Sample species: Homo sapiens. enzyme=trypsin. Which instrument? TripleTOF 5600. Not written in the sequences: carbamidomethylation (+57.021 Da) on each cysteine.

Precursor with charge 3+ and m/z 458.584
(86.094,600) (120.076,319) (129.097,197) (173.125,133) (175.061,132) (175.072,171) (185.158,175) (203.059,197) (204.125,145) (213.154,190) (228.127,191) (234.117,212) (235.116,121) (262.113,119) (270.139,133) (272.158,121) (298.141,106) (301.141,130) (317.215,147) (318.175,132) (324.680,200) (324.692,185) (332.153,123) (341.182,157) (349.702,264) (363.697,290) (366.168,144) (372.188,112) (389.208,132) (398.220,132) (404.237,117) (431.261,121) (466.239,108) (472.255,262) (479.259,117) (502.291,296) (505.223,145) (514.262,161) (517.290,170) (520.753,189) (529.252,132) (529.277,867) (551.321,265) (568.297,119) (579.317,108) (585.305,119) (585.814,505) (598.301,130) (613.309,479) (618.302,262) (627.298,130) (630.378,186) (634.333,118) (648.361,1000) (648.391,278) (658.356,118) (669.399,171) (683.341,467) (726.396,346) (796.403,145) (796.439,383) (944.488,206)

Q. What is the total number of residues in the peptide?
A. It contains 12 residues.

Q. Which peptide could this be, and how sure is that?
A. {"KHEAFLPFSLGK": 0.99}

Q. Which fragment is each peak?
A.
| m/z | ion |
|---|---|
| 86.094 | immonium L/I |
| 317.215 | y3 |
| 324.692 | y6^2 |
| 363.697 | b6^2 |
| 466.239 | b4 |
| 520.753 | b9-17^2 |
| 529.277 | b9^2 |
| 551.321 | y5 |
| 585.814 | b10^2 |
| 613.309 | b5 |
| 648.361 | y6 |
| 726.396 | b6 |

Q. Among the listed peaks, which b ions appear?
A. b4, b5, b6, b9 and b10.

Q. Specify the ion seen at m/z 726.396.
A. m/z 726.396 is identified as b6, representing the first 6 residues (KHEAFL), charge 1+.

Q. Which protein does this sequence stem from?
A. Cytochrome P450 2S1 (CYP2S1, Q96SQ9), residues 426 to 437.